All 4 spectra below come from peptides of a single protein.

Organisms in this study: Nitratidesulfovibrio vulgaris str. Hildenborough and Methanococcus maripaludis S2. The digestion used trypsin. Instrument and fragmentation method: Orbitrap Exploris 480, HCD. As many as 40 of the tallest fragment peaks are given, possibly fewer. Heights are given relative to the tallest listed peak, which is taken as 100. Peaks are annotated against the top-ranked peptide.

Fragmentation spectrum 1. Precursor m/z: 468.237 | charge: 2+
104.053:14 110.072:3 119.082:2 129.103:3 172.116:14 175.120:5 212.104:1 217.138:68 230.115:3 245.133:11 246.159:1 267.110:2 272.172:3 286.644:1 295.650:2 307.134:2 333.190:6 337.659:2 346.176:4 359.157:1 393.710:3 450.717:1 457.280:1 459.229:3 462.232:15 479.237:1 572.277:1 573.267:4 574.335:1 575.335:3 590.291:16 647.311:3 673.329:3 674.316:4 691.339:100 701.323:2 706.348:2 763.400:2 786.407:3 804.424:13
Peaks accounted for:
mz,ion
175.120,y1
246.159,y2
333.190,y3
462.232,y4
590.291,y5
295.650,y5++
691.339,y6
804.424,y7
245.133,b2
572.277,y5-H2O
573.267,y5-NH3
286.644,y5-H2O++
673.329,y6-H2O
674.316,y6-NH3
337.659,y6-NH3++
786.407,y7-H2O
393.710,y7-H2O++
217.138,a2
459.229,precursor-H2O++
212.104,TQ-H2O internal
230.115,TQ internal
359.157,TQE internal
104.053,immonium M
Shortlist: {"MITQESAR": "near certain, 99%"}

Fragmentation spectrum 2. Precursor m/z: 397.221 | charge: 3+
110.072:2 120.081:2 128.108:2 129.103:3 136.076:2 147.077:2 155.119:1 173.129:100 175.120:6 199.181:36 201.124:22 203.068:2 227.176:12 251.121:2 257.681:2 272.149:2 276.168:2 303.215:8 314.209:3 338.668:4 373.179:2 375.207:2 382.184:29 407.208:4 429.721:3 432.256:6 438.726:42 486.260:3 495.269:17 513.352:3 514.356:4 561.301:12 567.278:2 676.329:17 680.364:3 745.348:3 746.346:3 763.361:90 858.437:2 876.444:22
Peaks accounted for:
mz,ion
175.120,y1
303.215,y2
432.256,y3
561.301,y4
676.329,y5
338.668,y5++
763.361,y6
382.184,y6++
876.444,y7
438.726,y7++
495.269,y8++
201.124,b2
314.209,b3
272.149,y4-H2O++
745.348,y6-H2O
373.179,y6-H2O++
858.437,y7-H2O
429.721,y7-H2O++
486.260,y8-H2O++
173.129,a2
199.181,LI-CO internal
203.068,SD internal
227.176,LI internal
Shortlist: {"SLILSDEEKR": "near certain, 99%"}

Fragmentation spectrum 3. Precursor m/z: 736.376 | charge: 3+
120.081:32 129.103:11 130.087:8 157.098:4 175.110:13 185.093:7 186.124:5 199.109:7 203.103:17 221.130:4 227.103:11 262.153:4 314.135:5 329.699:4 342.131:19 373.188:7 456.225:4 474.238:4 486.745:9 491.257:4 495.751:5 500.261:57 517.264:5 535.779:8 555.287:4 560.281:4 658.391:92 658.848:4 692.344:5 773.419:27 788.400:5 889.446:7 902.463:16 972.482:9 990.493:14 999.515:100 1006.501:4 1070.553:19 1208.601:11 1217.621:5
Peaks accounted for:
mz,ion
262.153,y2
658.391,y6
329.699,y6++
773.419,y7
902.463,y8
999.515,y9
500.261,y9++
1070.553,y10
535.779,y10++
1217.621,y11
203.103,b2
517.264,b5
889.446,b8
990.493,b9
495.751,b9++
1208.601,b11
491.257,y9-H2O++
788.400,y14-H2O++
185.093,b2-H2O
314.135,b3-H2O
972.482,b9-H2O
486.745,b9-H2O++
560.281,b10-H2O++
175.110,a2
186.124,GK internal
199.109,PE-CO internal
227.103,PE internal
342.131,PED internal
373.188,PFQ internal
474.238,PFQT internal
692.344,PFQTFA internal
120.081,immonium F
Shortlist: {"TTEGKPFQTFAPEDPSLVSR": "near certain, 99%"}

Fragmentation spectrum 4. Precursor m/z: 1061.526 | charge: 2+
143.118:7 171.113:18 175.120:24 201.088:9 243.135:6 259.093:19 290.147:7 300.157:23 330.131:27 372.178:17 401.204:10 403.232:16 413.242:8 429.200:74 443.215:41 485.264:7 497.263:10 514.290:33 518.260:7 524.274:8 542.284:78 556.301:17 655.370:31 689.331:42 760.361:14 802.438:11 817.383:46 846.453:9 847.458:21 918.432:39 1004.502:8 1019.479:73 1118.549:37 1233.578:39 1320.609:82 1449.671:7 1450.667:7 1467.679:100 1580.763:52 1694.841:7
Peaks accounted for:
mz,ion
175.120,y1
290.147,y2
403.232,y3
518.260,y4
689.331,y6
760.361,y7
817.383,y8
918.432,y9
1019.479,y10
1118.549,y11
1233.578,y12
1320.609,y13
1467.679,y14
1580.763,y15
171.113,b2
300.157,b3
429.200,b4
542.284,b5
655.370,b6
802.438,b7
1004.502,b9
1449.671,y14-H2O
524.274,b5-H2O
143.118,a2
401.204,a4
514.290,a5
201.088,AE internal
243.135,EI internal
259.093,EE internal
330.131,AEE internal
372.178,EEI internal
443.215,AEEI internal
485.264,EEII internal
1450.667,y14-H2O isotope
Shortlist: {"VAEEIIFSDVTTGAGNDIDR": "near certain, 99%"}

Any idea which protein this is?
ATP-dependent zinc metalloprotease FtsH (ftsH, Q72CK5, Nitratidesulfovibrio vulgaris).

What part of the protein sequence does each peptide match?
TTEGKPFQTFAPEDPSLVSR (63-82), MITQESAR (142-149), SLILSDEEKR (401-410), VAEEIIFSDVTTGAGNDIDR (475-494).

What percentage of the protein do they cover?
Together they cover 58 out of 656 residues (9%).